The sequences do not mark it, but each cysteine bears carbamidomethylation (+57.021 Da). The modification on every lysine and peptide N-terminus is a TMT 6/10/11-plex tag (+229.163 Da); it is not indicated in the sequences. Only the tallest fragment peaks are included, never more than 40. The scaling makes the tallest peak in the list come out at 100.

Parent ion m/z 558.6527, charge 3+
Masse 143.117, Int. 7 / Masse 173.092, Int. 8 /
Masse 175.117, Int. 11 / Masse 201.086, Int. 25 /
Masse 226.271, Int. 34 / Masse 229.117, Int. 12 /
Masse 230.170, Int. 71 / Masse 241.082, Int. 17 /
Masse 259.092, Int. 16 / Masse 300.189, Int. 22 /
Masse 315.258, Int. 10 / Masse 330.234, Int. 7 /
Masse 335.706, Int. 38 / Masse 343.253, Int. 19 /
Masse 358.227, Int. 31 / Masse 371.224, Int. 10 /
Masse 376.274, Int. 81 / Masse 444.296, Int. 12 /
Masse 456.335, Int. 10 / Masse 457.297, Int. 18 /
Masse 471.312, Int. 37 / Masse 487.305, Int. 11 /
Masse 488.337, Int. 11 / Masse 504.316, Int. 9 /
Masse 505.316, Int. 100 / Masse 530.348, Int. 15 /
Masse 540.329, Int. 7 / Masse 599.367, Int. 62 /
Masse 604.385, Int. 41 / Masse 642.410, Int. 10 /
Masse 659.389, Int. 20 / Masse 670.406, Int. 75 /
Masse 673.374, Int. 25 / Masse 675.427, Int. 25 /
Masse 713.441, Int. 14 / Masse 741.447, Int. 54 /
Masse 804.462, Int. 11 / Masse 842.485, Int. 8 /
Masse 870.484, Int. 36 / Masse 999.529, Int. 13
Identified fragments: 376.274 [y1 +K]; 505.316 [y2 +E]; 604.385 [y3 +V]; 675.427 [y4 +A]; 804.462 [y5 +E]; 358.227 [b1 +Q]; 471.312 [b2 +L]; 599.367 [b3 +Q]; 670.406 [b4 +A]; 741.447 [b5 +A]; 870.484 [b6 +E]; 999.529 [b7 +E]; 487.305 [y2-H2O]; 330.234 [a1]; 642.410 [a4]; 842.485 [a6]; 173.092 [int AE-CO]; 201.086 [int AE]; 229.117 [int VE]; 241.082 [int EE-H2O]; 259.092 [int EE]; 230.170 [intact tag]
Top hit: QLQAAEEAVEK 0.99
Chemical formula: C67[13C]8H126N16[15N]2O24; Precursor error: -2.3 ppm; Bond coverage: 10 of 10; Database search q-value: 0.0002; Protein: FYVE and coiled-coil domain-containing protein 1 (FYCO1, Q9BQS8); Location: 1038-1048; Organism: Homo sapiens; Residues whose order the peaks leave open: none

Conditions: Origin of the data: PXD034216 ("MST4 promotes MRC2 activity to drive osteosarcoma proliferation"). Species: Homo sapiens. Sample details: strain: SaOS-2; material: osteosarcoma cells; tmt mix: MST4 overexpression and empty vector control, three replicates each. Digestion protease: trypsin. Spectra were acquired by HCD fragmentation; the instrument was Orbitrap Fusion.